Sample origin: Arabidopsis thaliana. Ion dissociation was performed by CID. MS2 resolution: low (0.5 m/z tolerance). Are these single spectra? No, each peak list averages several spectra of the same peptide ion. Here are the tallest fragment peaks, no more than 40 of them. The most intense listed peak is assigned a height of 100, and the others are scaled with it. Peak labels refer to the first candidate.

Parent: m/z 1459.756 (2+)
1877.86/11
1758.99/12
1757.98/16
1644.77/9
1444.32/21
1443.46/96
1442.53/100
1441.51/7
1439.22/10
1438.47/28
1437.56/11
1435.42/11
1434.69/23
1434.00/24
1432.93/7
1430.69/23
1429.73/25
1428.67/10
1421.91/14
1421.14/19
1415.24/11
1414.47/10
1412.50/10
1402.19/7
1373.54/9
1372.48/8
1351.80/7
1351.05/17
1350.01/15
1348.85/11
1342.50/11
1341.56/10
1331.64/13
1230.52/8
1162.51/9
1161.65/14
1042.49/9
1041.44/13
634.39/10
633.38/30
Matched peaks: y(9) (1041.44); y(14) (1644.77); y(15) +I (1757.98); b(3) +[+304.2054]-GRD (633.38); b(8) (1161.65); b(14) (1877.86); b(19) 2+ (1230.52); b(3) isotope (634.39); y(9) isotope (1042.49); b(8) isotope (1162.51); y(15) isotope (1758.99)
First choice: [+304.2054]-GRDTLGQEINVTC[+57.0215]EVQQLLGNNR
Conf.: 90%
PTMs: an iTRAQ 8-plex tag on the N-terminus and carbamidomethylation on C13 | Bond coverage: 5 of 22 | Residues the ladder does not order: G1-D3, T4-E8, N10-E14, V15-L19, G20-R23